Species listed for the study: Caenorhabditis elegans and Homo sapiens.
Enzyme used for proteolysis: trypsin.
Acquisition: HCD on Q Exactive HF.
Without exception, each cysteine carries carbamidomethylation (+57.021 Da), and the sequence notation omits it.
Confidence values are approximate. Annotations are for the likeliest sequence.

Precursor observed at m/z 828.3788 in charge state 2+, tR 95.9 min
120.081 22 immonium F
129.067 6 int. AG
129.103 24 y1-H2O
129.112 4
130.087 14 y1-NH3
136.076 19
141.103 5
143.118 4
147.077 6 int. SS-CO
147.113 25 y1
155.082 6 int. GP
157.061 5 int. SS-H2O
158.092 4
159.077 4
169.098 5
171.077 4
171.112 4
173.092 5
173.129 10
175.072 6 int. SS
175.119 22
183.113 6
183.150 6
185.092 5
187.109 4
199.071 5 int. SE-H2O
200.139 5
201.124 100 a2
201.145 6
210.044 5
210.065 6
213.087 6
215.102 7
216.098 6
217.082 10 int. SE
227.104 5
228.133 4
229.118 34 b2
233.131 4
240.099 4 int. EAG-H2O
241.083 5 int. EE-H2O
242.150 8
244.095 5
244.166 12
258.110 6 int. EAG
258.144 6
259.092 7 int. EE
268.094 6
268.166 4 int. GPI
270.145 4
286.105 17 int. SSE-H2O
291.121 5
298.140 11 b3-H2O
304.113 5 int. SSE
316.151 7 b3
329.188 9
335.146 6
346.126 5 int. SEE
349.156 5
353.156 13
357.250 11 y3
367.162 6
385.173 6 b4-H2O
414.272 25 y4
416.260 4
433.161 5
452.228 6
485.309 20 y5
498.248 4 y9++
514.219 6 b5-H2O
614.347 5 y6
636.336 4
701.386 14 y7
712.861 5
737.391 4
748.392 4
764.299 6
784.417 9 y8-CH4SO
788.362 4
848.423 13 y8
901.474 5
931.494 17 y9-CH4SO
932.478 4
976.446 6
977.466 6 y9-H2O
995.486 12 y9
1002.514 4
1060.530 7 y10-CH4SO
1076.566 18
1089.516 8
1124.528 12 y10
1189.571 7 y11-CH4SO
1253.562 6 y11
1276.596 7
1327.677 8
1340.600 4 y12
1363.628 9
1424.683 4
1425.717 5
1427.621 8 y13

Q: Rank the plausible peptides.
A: DISSEEFM[+15.9949]SEAGPIK 0.99

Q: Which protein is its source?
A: ATP-dependent RNA helicase A (rha-1, Q22307, Caenorhabditis elegans), residues 1153 to 1167.

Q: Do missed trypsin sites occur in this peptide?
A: Count: 0.

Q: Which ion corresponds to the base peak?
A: Assignment for m/z 201.124: a2, i.e. the first 2 residues (DI), charge 1+, minus CO.

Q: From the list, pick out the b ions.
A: b2 and b3.